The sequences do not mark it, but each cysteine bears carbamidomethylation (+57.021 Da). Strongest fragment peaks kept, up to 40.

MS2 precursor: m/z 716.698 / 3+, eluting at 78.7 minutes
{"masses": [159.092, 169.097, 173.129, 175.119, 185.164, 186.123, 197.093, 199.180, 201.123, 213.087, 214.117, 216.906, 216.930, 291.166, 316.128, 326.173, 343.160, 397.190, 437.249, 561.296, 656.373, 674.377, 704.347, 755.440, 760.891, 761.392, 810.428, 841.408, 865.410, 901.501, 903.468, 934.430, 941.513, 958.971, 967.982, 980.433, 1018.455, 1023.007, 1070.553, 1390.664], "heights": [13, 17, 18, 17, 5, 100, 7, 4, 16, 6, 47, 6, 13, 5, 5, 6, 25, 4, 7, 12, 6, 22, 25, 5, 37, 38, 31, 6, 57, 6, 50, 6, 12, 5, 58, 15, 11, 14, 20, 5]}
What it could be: {"NVEWVIGTLRN(deam)GNQEYVR": "very high, 98%"}
Mods: deamidation on N11; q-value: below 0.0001; From protein: NAD(P)H-dependent oxidoreductase (IGS65_002795, A0AAX1K3Y3); Position in protein: 302-319; Organism: Streptococcus mutans; Neutral mass: 2147.072 Da; Residues whose order the peaks leave open: N1-V2, G7-R10, G12-E15, Y16-V17
Peak assignments:
* 175.119 = y1 +R
* 437.249 = y3 +YV
* 865.410 = y7
* 980.433 = y8 +N(deam)
* 704.347 = y12(2+)
* 760.891 = y13(2+) +I
* 810.428 = y14(2+) +V
* 903.468 = y15(2+) +W
* 967.982 = y16(2+) +E
* 214.117 = b2 +NV
* 343.160 = b3 +E
* 1390.664 = y12-NH3
* 958.971 = y16-H2O(2+)
* 197.093 = b2-NH3
* 186.123 = a2
* 316.128 = internal EW
* 159.092 = imm. W
* 761.392 = y13(2+) 13C

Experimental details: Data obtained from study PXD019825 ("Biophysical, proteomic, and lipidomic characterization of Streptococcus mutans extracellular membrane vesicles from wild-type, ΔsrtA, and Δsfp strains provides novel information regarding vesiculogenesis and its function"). Taxonomy: Streptococcus mutans serotype C. Recorded for this sample: material: cytoplasmic membrane; medium: Terleckyj defined medium; genotype: srtA deletion. Cleavage enzyme: trypsin. MS instrument: Q Exactive HF.